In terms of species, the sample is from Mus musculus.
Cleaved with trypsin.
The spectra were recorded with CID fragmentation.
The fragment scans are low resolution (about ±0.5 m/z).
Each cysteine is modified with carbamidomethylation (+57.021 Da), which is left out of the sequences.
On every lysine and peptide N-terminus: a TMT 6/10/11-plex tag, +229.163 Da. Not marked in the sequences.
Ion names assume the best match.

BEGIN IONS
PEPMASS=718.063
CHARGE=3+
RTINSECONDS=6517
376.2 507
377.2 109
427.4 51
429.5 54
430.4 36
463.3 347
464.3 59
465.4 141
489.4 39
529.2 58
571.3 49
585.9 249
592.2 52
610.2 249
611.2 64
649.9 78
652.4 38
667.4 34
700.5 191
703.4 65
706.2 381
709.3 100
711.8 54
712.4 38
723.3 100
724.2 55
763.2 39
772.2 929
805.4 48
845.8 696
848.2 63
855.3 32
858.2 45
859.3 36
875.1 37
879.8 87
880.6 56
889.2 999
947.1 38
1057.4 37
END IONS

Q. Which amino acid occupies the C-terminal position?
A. Residue: lysine (K).

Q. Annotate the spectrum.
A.
376.2  y1
463.3  y2
610.2  y3
723.3  y4
858.2  b6
465.4  b7++
1057.4  b8
529.2  b8++
585.9  b9++
649.9  b10++
772.2  b12++
845.8  b13++
889.2  b14++
592.2  y3-H2O
706.2  b11-H2O++
879.8  b14-H2O++
377.2  y1 13C
464.3  y2 13C
611.2  y3 13C
724.2  y4 13C

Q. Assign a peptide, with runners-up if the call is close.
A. DAEELAAQLQMLFSK (prob. 99%)